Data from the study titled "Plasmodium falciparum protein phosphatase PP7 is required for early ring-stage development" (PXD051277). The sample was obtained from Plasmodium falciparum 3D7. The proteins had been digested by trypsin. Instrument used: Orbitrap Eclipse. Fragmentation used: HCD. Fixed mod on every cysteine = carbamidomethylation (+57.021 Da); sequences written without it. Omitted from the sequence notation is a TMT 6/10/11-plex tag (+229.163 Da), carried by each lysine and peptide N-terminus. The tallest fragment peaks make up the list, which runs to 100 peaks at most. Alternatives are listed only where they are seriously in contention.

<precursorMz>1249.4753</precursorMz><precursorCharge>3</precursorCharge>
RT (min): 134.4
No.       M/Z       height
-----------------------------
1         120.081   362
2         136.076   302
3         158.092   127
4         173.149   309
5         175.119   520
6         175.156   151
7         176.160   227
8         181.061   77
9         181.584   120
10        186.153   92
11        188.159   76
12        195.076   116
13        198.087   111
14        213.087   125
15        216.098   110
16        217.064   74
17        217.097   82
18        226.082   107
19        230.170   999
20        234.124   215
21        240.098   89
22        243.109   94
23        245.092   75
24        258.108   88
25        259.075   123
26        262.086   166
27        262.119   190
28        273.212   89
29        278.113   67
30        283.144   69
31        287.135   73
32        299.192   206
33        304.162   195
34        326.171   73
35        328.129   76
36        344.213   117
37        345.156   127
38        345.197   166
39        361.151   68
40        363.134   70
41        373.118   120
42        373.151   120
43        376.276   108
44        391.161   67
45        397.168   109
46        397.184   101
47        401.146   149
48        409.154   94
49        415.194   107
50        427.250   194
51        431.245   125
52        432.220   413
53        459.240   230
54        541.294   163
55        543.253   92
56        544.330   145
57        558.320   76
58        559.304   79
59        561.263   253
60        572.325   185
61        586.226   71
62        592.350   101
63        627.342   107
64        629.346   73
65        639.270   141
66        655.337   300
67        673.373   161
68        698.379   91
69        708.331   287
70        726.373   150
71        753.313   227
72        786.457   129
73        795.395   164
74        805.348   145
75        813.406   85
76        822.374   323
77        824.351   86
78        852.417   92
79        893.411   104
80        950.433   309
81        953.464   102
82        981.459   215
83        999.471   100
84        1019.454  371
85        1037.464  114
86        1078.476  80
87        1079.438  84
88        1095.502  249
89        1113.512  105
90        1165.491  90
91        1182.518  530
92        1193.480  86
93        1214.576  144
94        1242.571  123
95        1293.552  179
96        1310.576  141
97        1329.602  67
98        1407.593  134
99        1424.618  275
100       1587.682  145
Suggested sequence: S[Phospho]QNNASGENFS[Phospho]QM[Oxidation]NFYNQYS[Phospho]GANFEQER, 95%
Modifications: phosphorylation on S1, phosphorylation on S11, oxidation on M13 and phosphorylation on S20
Calculated monoisotopic mass: 3745.4058 Da
Precursor mass error: -0.5 ppm
Bonds covered: 12 of 27
Protein match: Inner membrane complex protein 1c, putative (PF3D7_1003600, Q8IK01)
Observed mass: 3745.404 Da
Order not shown by the fragments: Q2-N3, S6-S20
Ion assignments:
ion	m/z
intact tag	230.17
y10-H3PO4	1182.52
y1	175.12
y3	432.22
y9-H3PO4	1019.45
Imm-F	120.08
y6	822.37
y8	950.43
Imm-Y	136.08
b4-H3PO4	655.34
y5	708.33
y12-H3PO4	1424.62
y4	561.26
b4	753.31
int NF-CO	234.12
y2	304.16
b2-H3PO4	427.25
int NF	262.12
int M[Oxidation]N	262.09
b3-H3PO4	541.29
b5-H3PO4	726.37
y6-NH3	805.35
y13-H3PO4	1587.68
b3	639.27
y11-H3PO4	1310.58
y1-NH3	158.09
int ENF-H2O	373.15
int ASG-H2O	198.09
int ASG	216.10
b1	397.17
y3-NH3	415.19
b9-H3PO4	1113.51
y7	893.41
b8-H3PO4	999.47
int QN	243.11
int M[Oxidation]NF	409.15
y4-H2O	543.25
int EQ-H2O	240.10
int EQ	258.11
b5	824.35
b9-H2O	1193.48
b6-H3PO4	813.41
b8-H2O	1079.44
y2-NH3	287.14
int YN	278.11
int ENF	391.16